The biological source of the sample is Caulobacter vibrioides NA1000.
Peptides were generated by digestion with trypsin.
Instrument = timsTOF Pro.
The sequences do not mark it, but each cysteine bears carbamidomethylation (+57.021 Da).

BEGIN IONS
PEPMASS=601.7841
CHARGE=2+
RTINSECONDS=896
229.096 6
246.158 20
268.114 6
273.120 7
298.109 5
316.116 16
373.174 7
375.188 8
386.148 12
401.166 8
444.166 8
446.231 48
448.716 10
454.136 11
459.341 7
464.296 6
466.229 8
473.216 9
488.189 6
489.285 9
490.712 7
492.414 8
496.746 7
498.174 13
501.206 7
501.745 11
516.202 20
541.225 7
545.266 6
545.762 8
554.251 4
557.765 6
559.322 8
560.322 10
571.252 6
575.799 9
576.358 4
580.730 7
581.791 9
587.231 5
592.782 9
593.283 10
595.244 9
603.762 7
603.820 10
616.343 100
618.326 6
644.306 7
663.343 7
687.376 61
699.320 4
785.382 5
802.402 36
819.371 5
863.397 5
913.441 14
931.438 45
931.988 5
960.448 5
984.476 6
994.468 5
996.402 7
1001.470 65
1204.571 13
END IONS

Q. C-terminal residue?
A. Arginine [R].

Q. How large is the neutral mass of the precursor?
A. 1201.554 Da. Working: subtract the proton mass 1.00728 from the m/z, then multiply by 2.

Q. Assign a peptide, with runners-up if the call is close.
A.
- AEAEDAGIAEAR	almost certain

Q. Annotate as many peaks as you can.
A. y2+ 246.158; internal AED 316.116; a4+ 373.174; b4+ 401.166; y4+ 446.231; y9++ 466.229; b5-H2O+ 498.174; y10++ 501.745; b5+ 516.202; y11-NH3++ 557.765; y5+ 559.322; b6+ 587.231; prec-H2O++ 592.782; prec-NH3++ 593.283; y6+ 616.343; y7+ 687.376; y8-NH3+ 785.382; y8+ 802.402; y9-H2O+ 913.441; y9+ 931.438; y10-H2O+ 984.476

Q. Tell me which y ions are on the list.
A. y2, y4, y5, y6, y7, y8, y9 and y10.

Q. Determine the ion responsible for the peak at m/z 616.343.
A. m/z 616.343 = y6+; the last 6 residues (GIAEAR), charge 1+.

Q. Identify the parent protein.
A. Periplasmic multidrug efflux lipoprotein (CCNA_01261, A0A0H3C6X3), residues 102 to 113.